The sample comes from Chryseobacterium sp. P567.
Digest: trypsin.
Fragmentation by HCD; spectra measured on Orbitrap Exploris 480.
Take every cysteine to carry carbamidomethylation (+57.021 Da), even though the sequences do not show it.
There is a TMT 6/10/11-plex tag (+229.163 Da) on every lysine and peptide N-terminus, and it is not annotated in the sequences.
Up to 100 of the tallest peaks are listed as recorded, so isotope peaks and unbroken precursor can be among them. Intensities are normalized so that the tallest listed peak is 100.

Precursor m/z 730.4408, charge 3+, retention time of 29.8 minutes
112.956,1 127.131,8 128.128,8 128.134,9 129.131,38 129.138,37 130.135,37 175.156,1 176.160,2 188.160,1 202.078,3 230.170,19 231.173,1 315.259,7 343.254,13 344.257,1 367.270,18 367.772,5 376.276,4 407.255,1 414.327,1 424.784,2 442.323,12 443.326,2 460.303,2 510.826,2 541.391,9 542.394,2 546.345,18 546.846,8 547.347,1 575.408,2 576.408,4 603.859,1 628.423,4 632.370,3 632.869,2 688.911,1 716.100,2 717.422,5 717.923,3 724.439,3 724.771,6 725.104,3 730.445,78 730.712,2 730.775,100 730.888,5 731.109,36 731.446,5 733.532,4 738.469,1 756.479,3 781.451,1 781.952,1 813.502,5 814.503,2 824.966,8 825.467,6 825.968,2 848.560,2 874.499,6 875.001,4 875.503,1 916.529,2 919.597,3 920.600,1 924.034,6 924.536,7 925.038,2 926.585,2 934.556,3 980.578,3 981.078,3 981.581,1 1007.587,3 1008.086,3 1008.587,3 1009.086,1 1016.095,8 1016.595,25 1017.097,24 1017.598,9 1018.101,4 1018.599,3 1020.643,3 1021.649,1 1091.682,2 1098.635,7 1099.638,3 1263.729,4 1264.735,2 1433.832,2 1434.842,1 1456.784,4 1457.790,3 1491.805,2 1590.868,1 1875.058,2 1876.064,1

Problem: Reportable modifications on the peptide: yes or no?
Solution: No, there is none to report.

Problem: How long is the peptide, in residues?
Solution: The peptide has 15 residues.

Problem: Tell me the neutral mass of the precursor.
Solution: Neutral mass: 2188.301 Da; formula: (m/z − 1.00728) × 3.

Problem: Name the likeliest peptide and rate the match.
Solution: IVVSQGLGDATADKK (confidence 0.99)

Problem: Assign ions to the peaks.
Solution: parent+++ isotope at 730.775; parent+++ at 730.445; tag reporter at 129.131; tag reporter at 130.135; tag reporter at 129.138; parent+++ 2nd isotope at 731.109; tag ion at 230.170; y2++ at 367.270; y6++ at 546.345; b1 at 343.254; b2 at 442.323; b3 at 541.391; tag reporter at 128.134; tag reporter at 127.131; tag reporter at 128.128; y6++ isotope at 546.846; y12++ at 824.966; y14++ isotope at 924.536; b9 at 1098.635; a1 at 315.259; y12++ isotope at 825.467; y14++ at 924.034; y13++ at 874.499; parent-NH3+++ at 724.771; b6 at 813.502; y2++ isotope at 367.772; parent+++ 3rd isotope at 731.446; y10++ at 717.422; y13++ isotope at 875.001; y2 at 733.532; b4 at 628.423; b13 at 1456.784; y8 at 1263.729; y1 at 376.276; y8++ at 632.370; b5 at 756.479; parent-NH3+++ isotope at 725.104; b9 isotope at 1099.638; y10++ isotope at 717.923; b13 isotope at 1457.790; y4 at 919.597; parent-H2O+++ at 724.439; y5 at 1020.643; y4++ at 460.303; b7 at 926.585; y3 at 848.560; y6 at 1091.682; y5++ at 510.826; b2 isotope at 443.326; b6 isotope at 814.503; y10 at 1433.832; b3 isotope at 542.394; y8 isotope at 1264.735; y14++ 2nd isotope at 925.038; y12++ 2nd isotope at 825.968; y8++ isotope at 632.869; y3++ at 424.784; y11++ at 781.451; y7++ at 603.859; b1 isotope at 344.257; a2 at 414.327; b5-H2O at 738.469; y10 isotope at 1434.842; y11++ isotope at 781.952; y9++ at 688.911; y6++ 2nd isotope at 547.347; y5 isotope at 1021.649; y13++ 2nd isotope at 875.503; y4 isotope at 920.600; tag ion isotope at 231.173

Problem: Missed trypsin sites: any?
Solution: Missed cleavage count: 1; located after K14.

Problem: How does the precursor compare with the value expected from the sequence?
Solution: The calculated m/z is 730.4418, so the error is -1.4 ppm.

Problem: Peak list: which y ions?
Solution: y1, y2, y3, y4, y5, y6, y7, y8, y9, y10, y11, y12, y13 and y14.